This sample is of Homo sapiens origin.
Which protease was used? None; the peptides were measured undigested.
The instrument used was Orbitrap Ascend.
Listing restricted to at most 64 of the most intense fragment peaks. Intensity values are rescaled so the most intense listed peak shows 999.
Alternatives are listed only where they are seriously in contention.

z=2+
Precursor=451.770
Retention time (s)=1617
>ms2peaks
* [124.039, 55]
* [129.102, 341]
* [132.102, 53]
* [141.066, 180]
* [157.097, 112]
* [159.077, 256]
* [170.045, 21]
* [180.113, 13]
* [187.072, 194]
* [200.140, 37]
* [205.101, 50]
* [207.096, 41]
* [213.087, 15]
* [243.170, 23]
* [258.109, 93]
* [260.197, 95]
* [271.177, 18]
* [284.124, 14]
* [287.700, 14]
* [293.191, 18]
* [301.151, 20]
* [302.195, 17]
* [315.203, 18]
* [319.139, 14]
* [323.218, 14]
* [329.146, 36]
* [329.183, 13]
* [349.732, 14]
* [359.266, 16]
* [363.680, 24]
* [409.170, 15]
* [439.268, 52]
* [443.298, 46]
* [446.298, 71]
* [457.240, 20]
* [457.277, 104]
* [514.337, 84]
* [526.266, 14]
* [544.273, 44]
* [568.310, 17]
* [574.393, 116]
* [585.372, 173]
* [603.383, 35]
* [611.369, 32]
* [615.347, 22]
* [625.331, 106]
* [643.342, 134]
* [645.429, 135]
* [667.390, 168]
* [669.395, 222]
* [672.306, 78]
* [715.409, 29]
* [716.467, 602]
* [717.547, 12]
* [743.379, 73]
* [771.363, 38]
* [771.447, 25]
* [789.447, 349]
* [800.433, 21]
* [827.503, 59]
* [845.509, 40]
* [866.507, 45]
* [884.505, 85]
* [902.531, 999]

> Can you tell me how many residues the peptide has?
9 residues long.

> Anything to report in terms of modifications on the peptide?
None to report.

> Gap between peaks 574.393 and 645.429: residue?
For a gap of 71.036, the match is alanine (A), with residue mass 71.037.

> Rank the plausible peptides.
  GEAAKSVKL: 99%

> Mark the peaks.
132.10: y1, 159.08: a2, 187.07: b2, 243.17: y2-NH3, 258.11: b3, 260.20: y2, 271.18: internal AAK, 287.70: y5^2, 301.15: a4, 315.20: internal KSV, 323.22: y6^2, 329.15: b4, 349.73: y7-H2O^2, 359.27: y3, 443.30: internal KSVK, 446.30: y4, 457.24: b5, 526.27: b6-H2O, 544.27: b6, 574.39: y5, 615.35: a7, 625.33: b7-H2O, 643.34: b7, 645.43: y6, 716.47: y7, 827.50: y8-H2O, 845.51: y8, 902.53: p